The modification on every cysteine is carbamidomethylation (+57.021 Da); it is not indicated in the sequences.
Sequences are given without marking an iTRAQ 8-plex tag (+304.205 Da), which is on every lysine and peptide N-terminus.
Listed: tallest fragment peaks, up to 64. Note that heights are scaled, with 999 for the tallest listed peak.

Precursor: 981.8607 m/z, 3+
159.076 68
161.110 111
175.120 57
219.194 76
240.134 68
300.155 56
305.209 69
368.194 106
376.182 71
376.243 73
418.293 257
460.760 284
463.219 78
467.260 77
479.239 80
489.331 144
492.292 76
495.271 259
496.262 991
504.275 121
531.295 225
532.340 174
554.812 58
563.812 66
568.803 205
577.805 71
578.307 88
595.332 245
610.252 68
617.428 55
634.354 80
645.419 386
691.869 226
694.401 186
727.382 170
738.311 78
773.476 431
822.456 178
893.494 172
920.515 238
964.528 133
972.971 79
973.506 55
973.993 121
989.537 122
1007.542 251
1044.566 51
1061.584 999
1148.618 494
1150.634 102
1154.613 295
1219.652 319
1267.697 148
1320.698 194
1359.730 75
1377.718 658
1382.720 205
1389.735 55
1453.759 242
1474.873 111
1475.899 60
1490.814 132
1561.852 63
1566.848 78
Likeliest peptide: LNIQM[Oxidation]SFLDALGTASPAAQVVPHSR
Certainty: near certain
Modifications: oxidation on M5; Formula: C122[13C]7H211N36[15N]O39S; Calculated mass: 2942.5591 Da; Mass error: +0.4 ppm; Share of listed intensity explained: 75%; Bond coverage: 22 of 24; Source protein: phosphoribosylaminoimidazole carboxylase (PHATRDRAFT_56626, B7FS21); Organism: Phaeodactylum tricornutum; Neutral mass: 2942.560 Da
Peak identities:
y1	175.12
y4	496.26
y5	595.33
y6	694.40
y7	822.46
y8	893.49
y9	964.53
y10	1061.58
y10(2+)	531.30
y11	1148.62
y12	1219.65
y13	1320.70
y14	1377.72
y15	1490.81
y16	1561.85
b1	418.29
b2	532.34
b3	645.42
b4	773.48
b5	920.52
b6	1007.54
b7	1154.61
b8	1267.70
b9	1382.72
b10	1453.76
b11	1566.85
y4-NH3	479.24
y5-NH3	578.31
y10-NH3	1044.57
y14-H2O	1359.73
b6-H2O	989.54
a3	617.43
internal GT	159.08
internal PAA	240.13
internal LDA	300.16
internal PAAQ	368.19
internal SFLD	463.22
internal PAAQV	467.26

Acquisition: Material from Phaeodactylum tricornutum was analysed. Conditions of this sample: material: cells. Proteins were subjected to digestion with trypsin. These spectra were measured on LTQ Orbitrap Velos.